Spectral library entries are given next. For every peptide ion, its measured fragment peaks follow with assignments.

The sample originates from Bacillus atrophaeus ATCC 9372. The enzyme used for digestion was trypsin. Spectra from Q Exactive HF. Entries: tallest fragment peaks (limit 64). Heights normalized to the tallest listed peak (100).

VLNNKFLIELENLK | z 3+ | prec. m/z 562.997
120.081 33 imm(F)
129.102 53 y1-H2O
130.086 11 y1-NH3
136.075 13
143.117 8
147.112 28 y1
159.113 6
171.111 5
175.119 14
184.071 7
185.164 100 a2
197.128 7
199.180 12
200.139 11 int LN-CO
212.066 8
213.159 27 b2
215.139 14
226.118 10
228.133 13 int LN
229.093 15 int NN
233.164 6 int FL-CO
242.186 7 y2-H2O
243.135 14 y4-H2O++
244.092 8 int EN
260.196 14 y2
261.158 5 int FL
323.135 17
327.204 6 b3
340.160 13
357.182 15
374.240 28 y3
401.251 7
469.213 6
470.267 8 int LNNK
485.269 13 y4-H2O
486.244 7
487.229 5
503.284 34 y4
504.261 13
552.318 6 b5-NH3
570.340 5
572.308 6
599.308 9
616.364 52 y5
617.351 28
623.868 6 y10++
680.891 6 y11++
698.393 8 b6-H2O
699.380 8 b6-NH3
712.388 6
716.404 37 b6
727.393 17 y6-H2O
729.395 14 y12-NH3++
729.913 7
730.416 14
737.912 14 y12++
745.408 87 y6
786.439 6
794.452 14 y13++
812.457 10 b7-NH3
829.488 32 b7
858.491 54 y7
971.577 42 y8
1118.643 38 y9
Confidence in the match: near certain

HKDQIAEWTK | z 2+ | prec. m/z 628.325
109.267 10
110.071 100 imm(H)
124.234 9
129.102 72 y1-H2O
130.066 14
130.087 18 y1-NH3
147.113 28 y1
159.092 13 imm(W)
186.087 21
206.305 9
213.073 9
248.157 32 y2
266.161 40 b2
285.761 9
434.241 24 y3
438.290 10
513.835 11
515.896 20
516.232 18
559.797 26 y9++
564.252 19
601.301 12
605.798 11
610.789 10
619.313 18 parent-H2O++
619.782 15
622.329 13 b5
634.316 19 y5
822.417 19 b7
858.438 15 y7-NH3
972.478 12 y8-H2O
990.489 65 y8
1008.483 15 b8
1118.555 18
Confidence in the match: near certain